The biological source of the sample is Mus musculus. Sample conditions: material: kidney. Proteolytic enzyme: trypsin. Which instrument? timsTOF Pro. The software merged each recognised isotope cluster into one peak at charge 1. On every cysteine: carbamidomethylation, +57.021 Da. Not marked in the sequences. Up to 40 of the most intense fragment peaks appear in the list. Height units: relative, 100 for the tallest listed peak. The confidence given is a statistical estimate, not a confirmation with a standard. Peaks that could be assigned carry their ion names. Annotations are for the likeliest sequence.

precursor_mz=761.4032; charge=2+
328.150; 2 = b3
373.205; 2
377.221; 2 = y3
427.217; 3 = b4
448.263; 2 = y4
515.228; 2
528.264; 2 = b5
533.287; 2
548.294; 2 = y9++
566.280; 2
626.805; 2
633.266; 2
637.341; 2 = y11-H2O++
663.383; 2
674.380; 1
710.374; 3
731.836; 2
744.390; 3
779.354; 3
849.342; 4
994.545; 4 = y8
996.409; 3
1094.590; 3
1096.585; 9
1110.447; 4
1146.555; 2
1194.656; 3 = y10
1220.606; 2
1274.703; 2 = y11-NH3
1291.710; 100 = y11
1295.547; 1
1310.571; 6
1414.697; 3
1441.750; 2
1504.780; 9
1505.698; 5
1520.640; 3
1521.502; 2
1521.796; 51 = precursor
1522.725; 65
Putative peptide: TEPVTGFQK(hib)AMVK
Estimated confidence: favoured